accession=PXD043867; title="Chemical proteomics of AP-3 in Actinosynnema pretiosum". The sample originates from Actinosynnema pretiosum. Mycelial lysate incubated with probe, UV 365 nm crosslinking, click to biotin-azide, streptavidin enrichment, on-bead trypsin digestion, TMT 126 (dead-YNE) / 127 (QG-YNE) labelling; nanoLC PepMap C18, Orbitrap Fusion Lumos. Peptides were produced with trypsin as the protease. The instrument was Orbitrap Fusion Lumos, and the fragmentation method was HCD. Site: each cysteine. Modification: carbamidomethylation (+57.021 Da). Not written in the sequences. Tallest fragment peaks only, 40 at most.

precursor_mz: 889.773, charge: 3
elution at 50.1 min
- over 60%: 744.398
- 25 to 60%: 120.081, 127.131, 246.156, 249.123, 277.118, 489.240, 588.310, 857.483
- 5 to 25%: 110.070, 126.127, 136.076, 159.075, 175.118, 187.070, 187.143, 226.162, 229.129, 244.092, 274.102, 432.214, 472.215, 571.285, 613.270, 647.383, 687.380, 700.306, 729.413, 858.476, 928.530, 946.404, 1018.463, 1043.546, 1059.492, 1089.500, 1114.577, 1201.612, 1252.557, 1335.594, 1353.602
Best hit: FEISYGPHSAYTLSADALGVVGGEAR [99%]
Molecular formula: C119H179N31O39 | Monoisotopic mass: 2666.2976 Da | Explained intensity: 82% | From protein: Amidohydrolase family protein (KCV87_20860, A0AA45L359) | Residues: 179-204 | Precursor neutral mass: 2666.297 Da
Fragment matches: 175.118 = y1; 246.156 = y2; 432.214 = y4; 489.240 = y5; 588.310 = y6; 687.380 = y7; 744.398 = y8; 857.483 = y9; 928.530 = y10; 1043.546 = y11; 1114.577 = y12; 1201.612 = y13; 277.118 = b2; 1018.463 = b9; 1089.500 = b10; 1252.557 = b11; 1353.602 = b12; 229.129 = y2-NH3; 472.215 = y5-NH3; 571.285 = y6-NH3; 1335.594 = b12-H2O; 249.123 = a2; 159.075 = int. SA; 187.070 = int. AD; 244.092 = int. GGE; 274.102 = int. SAD; 110.070 = imm H; 120.081 = imm F; 136.076 = imm Y